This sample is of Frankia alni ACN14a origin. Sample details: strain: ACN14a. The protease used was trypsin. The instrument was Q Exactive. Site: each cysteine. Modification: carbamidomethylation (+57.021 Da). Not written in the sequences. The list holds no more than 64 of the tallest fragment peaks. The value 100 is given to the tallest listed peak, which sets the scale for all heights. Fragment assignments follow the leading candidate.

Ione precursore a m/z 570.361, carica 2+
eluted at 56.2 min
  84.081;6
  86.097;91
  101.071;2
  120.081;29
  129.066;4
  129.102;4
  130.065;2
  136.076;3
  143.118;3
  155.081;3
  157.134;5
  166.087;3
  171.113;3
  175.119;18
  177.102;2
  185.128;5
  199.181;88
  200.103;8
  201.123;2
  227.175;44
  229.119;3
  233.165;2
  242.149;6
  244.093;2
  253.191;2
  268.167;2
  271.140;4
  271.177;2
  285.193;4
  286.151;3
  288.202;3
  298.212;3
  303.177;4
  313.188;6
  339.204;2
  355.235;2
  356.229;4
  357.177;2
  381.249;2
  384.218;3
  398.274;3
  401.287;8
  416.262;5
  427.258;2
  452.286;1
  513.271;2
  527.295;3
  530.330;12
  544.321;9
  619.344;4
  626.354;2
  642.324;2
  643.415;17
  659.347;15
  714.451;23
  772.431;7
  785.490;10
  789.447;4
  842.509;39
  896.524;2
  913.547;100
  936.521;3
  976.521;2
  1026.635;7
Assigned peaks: y9 = 913.55, L/I immonium = 86.10, a2 = 199.18, b2 = 227.18, y8 = 842.51, y6 = 714.45, y1 = 175.12, y5 = 643.42, y4 = 530.33, y7 = 785.49, y3 = 401.29, internal AGA = 200.10, y10 = 1026.64, internal LAGA = 313.19, internal LAG = 242.15, internal LA-CO = 157.13, internal LA = 185.13, internal AG = 129.07, internal AGAA = 271.14, b3 = 298.21, y2 = 288.20, internal AG-CO = 101.07, b4 = 355.24, internal ALEL = 427.26, y2-NH3 = 271.18, y9-NH3 = 896.52
Suggested sequence: LLAGAALELLR (confidence 0.99)
Formula: C52H94N14O14
Explained intensity: 77%
Cleavages seen: 10 of 10
Species: Frankia alni
Order not fixed by the main ion series: none